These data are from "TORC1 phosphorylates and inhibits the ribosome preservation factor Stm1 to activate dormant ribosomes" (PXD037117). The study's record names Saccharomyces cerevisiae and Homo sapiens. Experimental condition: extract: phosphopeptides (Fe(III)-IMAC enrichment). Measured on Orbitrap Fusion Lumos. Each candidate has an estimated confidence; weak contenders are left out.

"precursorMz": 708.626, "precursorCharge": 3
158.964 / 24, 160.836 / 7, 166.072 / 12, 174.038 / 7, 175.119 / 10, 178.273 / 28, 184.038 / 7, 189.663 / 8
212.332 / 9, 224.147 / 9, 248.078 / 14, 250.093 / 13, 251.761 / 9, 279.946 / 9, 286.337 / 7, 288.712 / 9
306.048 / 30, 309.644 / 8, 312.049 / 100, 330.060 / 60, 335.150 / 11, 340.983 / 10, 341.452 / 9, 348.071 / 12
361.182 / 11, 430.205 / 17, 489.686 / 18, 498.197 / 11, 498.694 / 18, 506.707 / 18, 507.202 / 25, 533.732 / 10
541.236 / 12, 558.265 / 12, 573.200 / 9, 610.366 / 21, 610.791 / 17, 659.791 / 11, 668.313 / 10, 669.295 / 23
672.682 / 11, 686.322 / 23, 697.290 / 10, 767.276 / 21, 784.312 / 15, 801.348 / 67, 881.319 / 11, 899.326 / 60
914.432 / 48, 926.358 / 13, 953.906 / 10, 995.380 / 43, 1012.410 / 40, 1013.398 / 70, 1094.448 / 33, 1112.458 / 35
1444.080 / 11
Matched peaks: 175.119 = y1, 361.182 = y3, 430.205 = y4-H3PO4, 498.197 = b9-H2O(2+), 498.694 = b9-NH3(2+), 506.707 = y8(2+), 507.202 = b9(2+), 558.265 = y5-H3PO4, 669.295 = a6, 686.322 = y6-H3PO4, 697.290 = b6, 767.276 = y6-NH3, 801.348 = y7-H3PO4, 881.319 = y7-H2O, 899.326 = y7, 914.432 = y8-H3PO4, 926.358 = b8, 995.380 = b9-H2O, 1012.410 = y8, 1013.398 = b9, 1094.448 = b10-H2O, 1112.458 = b10
Suggested sequence: TTDNHQNDSVLDQQS[Phospho]GER
How sure: very strong, 99%
Modified residues: phosphorylation on S15
Formula: C79H127N28O39P
Monoisotopic mass: 2122.8553 Da
Cleavages seen: 7 of 17